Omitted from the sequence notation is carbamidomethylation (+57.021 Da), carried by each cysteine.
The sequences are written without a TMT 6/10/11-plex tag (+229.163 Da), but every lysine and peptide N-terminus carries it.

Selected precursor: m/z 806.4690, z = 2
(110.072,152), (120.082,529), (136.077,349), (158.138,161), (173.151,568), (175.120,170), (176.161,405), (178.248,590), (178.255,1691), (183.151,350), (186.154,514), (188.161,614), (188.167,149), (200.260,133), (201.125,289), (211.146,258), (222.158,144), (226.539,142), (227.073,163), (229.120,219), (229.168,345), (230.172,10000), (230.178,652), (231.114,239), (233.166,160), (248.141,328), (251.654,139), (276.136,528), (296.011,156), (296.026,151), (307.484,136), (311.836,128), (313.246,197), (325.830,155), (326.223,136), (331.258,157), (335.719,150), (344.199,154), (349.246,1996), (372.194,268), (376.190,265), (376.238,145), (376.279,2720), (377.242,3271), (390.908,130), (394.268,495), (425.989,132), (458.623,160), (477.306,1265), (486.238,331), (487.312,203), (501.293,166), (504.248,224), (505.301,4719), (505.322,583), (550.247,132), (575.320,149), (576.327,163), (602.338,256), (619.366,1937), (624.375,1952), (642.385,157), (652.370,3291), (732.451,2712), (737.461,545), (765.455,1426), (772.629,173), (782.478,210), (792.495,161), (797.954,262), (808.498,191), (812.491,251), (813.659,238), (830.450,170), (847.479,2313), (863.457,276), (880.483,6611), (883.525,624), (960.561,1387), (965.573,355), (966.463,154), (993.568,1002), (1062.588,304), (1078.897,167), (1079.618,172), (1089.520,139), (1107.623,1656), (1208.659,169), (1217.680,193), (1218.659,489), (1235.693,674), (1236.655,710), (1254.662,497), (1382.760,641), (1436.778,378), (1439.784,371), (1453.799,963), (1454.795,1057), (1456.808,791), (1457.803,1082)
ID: FQFIDLNEK (near certain)
PTMs: only the fixed ones | Monoisotopic mass: 1610.9074 Da | Precursor error: +10.0 ppm | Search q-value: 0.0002 | Source protein: Arsenate reductase and related (Dhaf_2937, B8FYN7) | Location: 28-36 | Taxon: Desulfitobacterium hafniense | Neutral mass: 1610.923 Da
Ion assignments: 376.279 = y1 | 505.322 = y2 | 619.366 = y3 | 732.451 = y4 | 847.479 = y5 | 960.561 = y6 | 1235.693 = y8 | 377.242 = b1 | 505.301 = b2 | 652.370 = b3 | 765.455 = b4 | 880.483 = b5 | 993.568 = b6 | 1236.655 = b8 | 487.312 = y2-H2O | 602.338 = y3-NH3 | 830.450 = y5-NH3 | 1217.680 = y8-H2O | 863.457 = b5-NH3 | 349.246 = a1 | 477.306 = a2 | 624.375 = a3 | 737.461 = a4 | 965.573 = a6 | 1208.659 = a8 | 797.954 = precursor-NH3(2+) | 201.125 = int. ID-CO | 229.120 = int. ID | 248.141 = int. QF-CO | 276.136 = int. QF | 376.190 = int. FID | 504.248 = int. QFID | 120.082 = imm. F | 230.172 = cleaved tag

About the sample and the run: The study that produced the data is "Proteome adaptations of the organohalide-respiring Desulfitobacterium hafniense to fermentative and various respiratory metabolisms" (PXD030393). Sampled organism(s): Desulfitobacterium hafniense DCB-2. Conditions of this sample: strain: DCB-2; material: cells; extract: OFF-Gel peptide fraction; fraction: 02. Proteolytic enzyme: trypsin. Spectra were recorded on Orbitrap Fusion Lumos using HCD fragmentation.